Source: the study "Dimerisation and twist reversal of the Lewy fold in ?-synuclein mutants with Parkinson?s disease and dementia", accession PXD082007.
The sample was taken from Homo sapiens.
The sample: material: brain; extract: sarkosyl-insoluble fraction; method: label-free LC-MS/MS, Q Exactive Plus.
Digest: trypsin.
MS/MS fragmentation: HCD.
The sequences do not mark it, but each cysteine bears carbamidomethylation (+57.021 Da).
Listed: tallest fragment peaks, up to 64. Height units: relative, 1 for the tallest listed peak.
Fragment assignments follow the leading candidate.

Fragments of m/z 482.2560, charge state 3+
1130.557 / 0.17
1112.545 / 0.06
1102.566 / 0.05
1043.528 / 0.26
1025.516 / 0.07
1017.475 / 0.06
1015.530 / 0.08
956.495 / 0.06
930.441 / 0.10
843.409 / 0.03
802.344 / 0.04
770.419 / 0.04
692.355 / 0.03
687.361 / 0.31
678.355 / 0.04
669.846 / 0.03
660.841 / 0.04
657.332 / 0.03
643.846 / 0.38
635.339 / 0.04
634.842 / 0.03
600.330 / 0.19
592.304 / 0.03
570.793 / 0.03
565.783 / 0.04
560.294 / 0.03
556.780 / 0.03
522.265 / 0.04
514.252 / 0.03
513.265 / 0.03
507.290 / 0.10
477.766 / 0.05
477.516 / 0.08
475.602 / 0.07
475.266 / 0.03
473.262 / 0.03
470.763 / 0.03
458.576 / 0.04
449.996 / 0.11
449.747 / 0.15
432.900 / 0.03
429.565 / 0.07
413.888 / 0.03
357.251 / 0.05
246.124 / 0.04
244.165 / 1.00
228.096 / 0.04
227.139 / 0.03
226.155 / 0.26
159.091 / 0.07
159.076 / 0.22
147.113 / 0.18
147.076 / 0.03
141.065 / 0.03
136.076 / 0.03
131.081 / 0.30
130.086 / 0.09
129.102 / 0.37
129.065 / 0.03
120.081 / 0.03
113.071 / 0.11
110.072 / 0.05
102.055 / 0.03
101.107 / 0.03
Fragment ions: 147.113: y1, 244.165: y2, 357.251: y3, 507.290: y8 2+, 600.330: y9 2+, 643.846: y10 2+, 429.565: y10 3+, 687.361: y11 2+, 458.576: y11 3+, 159.076: b2, 129.102: y1-H2O, 130.086: y1-NH3, 226.155: y2-H2O, 227.139: y2-NH3, 634.842: y10-H2O 2+, 635.339: y10-NH3 2+, 678.355: y11-H2O 2+, 141.065: b2-H2O, 228.096: b3-H2O, 131.081: a2, 101.107: Imm-K, 102.055: Imm-E, 159.091: Imm-W
Peptide matches: {"ASSWNREEKIPK": 0.99}
Chemical formula: C63H101N19O20
Calculated monoisotopic mass: 1443.7470 Da
Mass error: -0.6 ppm
Share of listed intensity explained: 63%
Bonds covered: 7 of 11
Source protein: Neuronal-specific septin-3 (SEPTIN3, Q9UH03)
Taxon: Homo sapiens
Measured neutral mass: 1443.746 Da
Order not shown by the fragments: N5-K9